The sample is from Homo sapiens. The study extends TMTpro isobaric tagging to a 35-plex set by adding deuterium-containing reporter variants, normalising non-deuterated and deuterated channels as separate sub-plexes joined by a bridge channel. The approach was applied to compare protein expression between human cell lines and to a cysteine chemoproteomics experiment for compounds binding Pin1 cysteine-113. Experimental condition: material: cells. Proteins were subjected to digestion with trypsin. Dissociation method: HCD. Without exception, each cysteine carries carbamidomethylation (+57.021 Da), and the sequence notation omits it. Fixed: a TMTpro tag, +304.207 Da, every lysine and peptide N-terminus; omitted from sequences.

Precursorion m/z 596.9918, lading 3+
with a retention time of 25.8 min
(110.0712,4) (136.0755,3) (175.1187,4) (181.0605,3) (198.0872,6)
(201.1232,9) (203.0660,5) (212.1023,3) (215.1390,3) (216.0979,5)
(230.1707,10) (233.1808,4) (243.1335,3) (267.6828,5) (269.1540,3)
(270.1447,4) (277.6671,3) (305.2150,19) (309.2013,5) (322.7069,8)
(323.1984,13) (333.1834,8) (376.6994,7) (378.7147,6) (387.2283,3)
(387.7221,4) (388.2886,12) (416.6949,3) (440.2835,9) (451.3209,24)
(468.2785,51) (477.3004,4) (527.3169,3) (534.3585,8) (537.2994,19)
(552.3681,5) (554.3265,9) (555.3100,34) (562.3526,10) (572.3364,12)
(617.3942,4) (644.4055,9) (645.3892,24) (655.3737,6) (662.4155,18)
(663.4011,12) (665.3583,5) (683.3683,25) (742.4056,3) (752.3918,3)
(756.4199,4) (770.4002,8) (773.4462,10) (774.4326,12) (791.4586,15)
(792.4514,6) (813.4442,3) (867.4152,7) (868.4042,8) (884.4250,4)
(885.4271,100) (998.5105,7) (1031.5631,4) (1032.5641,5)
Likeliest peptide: YSQSDLEQT[-18.0106]K
Certainty: 85%
Chemical formula: C66[13C]14H127N15[15N]4O26
Calculated mass: 1787.9551 Da
Precursor mass error: -0.8 ppm
Source protein: Structural maintenance of chromosomes protein 1A (SMC1A, Q14683)
Observed mass: 1787.954 Da
Stretches of unproven order: none
What each peak is: 136.0755 = immonium Y; 198.0872 = int SQ-H2O; 203.0660 = int SD; 212.1023 = int QT[-18.0106]; 215.1390 = int LE-CO; 216.0979 = int SQ; 243.1335 = int LE; 267.6828 = y2++; 305.2150 = intact tag; 322.7069 = y3-H2O++; 323.1984 = y3-NH3++; 387.2283 = y4-H2O++; 387.7221 = y4-NH3++; 440.2835 = a1+; 451.3209 = y1+; 468.2785 = b1+; 527.3169 = a2+; 534.3585 = y2+; 537.2994 = b2-H2O+; 555.3100 = b2+; 644.4055 = y3-H2O+; 645.3892 = y3-NH3+; 655.3737 = a3+; 662.4155 = y3+; 665.3583 = b3-H2O+; 683.3683 = b3+; 742.4056 = a4+; 752.3918 = b4-H2O+; 770.4002 = b4+; 773.4462 = y4-H2O+; 774.4326 = y4-NH3+; 791.4586 = y4+; 867.4152 = b5-H2O+; 868.4042 = b5-NH3+; 885.4271 = b5+; 998.5105 = b6+